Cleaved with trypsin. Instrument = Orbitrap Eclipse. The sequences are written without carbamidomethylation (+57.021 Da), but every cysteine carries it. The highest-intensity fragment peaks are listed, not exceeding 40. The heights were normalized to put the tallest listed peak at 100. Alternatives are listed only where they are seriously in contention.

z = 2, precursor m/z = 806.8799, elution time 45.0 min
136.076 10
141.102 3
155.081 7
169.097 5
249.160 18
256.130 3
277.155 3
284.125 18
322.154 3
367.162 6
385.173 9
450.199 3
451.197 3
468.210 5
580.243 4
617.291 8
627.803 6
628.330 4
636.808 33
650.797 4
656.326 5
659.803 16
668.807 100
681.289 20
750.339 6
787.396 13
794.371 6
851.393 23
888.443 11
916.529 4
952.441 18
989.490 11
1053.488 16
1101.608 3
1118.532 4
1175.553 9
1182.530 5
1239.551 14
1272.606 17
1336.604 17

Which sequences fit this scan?
LYPGETTGITEEM[Oxidation]R
Chance of being right: 0.99

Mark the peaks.
immonium Y: 136.076
internal PG: 155.081
a2: 249.160
b2: 277.155
internal PGE: 284.125
y2: 322.154
internal PGET: 385.173
y3: 451.197
y8-NH3^2: 468.210
y4: 580.243
y5-CH4SO: 617.291
y12-CH4SO^2: 636.808
y12-H2O^2: 659.803
y12^2: 668.807
y5: 681.289
y13^2: 750.339
y7-CH4SO: 787.396
y6: 794.371
y7: 851.393
y8-CH4SO: 888.443
y8: 952.441
y9-CH4SO: 989.490
y9: 1053.488
y10-CH4SO: 1118.532
y11-CH4SO: 1175.553
y10: 1182.530
y11: 1239.551
y12-CH4SO: 1272.606
y12: 1336.604

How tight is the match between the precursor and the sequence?
The error is +0.1 ppm, given a calculated m/z of 806.8798.

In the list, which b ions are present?
b2.

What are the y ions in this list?
y2, y3, y4, y5, y6, y7, y8, y9, y10, y11, y12 and y13.

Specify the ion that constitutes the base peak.
m/z 668.807 is assigned as y12^2, that is, the last 12 residues (PGETTGITEEMR), charge 2+.